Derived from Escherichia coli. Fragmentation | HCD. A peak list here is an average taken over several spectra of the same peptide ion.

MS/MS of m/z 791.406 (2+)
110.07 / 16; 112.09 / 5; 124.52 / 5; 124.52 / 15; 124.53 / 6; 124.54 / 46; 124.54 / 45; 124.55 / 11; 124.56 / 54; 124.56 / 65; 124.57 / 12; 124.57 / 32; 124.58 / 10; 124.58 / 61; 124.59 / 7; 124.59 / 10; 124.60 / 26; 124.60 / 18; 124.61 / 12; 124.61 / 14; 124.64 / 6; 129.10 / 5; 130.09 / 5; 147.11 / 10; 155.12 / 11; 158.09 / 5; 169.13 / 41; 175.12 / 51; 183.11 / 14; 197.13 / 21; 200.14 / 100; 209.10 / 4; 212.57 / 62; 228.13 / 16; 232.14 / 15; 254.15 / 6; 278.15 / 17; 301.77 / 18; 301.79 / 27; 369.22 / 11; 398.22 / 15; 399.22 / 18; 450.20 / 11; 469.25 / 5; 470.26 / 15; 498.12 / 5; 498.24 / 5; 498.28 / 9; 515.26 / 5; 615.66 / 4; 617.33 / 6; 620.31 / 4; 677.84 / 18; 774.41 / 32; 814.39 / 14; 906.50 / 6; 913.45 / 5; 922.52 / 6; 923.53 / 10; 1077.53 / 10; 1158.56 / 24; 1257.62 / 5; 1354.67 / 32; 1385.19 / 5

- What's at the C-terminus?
  Lysine [K].

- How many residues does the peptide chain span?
  14 residues in total.

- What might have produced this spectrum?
    NIPVGSTVH(+57.02)NVEMK, 0.95

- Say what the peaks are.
  Imm-H at 110.07; y1-H2O+ at 129.10; y1-NH3+ at 130.09; y1+ at 147.11; a2+ at 200.14; b2+ at 228.13; int(PVG) at 254.15; y2+ at 278.15; y5+ at 620.31; y12++ at 677.84; y6+ at 814.39; y7+ at 913.45; y10+ at 1158.56; y11+ at 1257.62; y12+ at 1354.67

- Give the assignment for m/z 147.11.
  The peak at m/z 147.11 comes from y1+, that is, the last residue (K), charge 1+.

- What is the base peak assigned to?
  Peak m/z 200.14 -> a2+: the first 2 residues (NI), charge 1+, minus CO.

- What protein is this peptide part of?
  Large ribosomal subunit protein uL2 (rplB, P60422), residues 134 to 147.